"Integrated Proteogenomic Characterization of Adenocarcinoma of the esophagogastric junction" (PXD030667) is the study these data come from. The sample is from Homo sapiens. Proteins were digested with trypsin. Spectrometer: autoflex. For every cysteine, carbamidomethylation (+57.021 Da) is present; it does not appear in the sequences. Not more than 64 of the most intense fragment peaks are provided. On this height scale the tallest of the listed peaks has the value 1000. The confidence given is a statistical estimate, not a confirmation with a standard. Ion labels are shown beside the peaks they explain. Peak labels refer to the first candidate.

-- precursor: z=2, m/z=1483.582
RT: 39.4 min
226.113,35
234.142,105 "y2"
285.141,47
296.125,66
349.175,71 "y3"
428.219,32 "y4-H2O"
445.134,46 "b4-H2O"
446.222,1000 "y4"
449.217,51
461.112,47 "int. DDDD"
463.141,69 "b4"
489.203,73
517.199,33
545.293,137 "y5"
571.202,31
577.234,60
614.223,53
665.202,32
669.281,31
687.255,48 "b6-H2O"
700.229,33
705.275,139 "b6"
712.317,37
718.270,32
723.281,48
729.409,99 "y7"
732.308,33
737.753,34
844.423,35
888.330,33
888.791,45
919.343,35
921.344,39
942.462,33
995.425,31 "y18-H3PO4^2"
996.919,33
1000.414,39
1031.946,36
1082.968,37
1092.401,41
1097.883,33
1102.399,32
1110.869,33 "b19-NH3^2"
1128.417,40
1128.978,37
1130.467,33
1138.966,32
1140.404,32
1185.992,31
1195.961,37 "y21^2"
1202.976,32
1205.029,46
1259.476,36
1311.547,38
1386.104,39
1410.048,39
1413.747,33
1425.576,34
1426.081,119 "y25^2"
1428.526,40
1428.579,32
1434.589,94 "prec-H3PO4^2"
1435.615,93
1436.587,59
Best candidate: DTMDLESSSS(ph)EEEKEDDDDALVPDSK
Chance of being right: 35%
Other candidates: DTMDLESSS(ph)SEEEKEDDDDALVPDSK (35%); DTMDLESS(ph)SSEEEKEDDDDALVPDSK (10%); DTMDLES(ph)SSSEEEKEDDDDALVPDSK (5%)
Protein match: Transport and Golgi organization protein 1 homolog (MIA3, Q5JRA6)
Residues: 399-424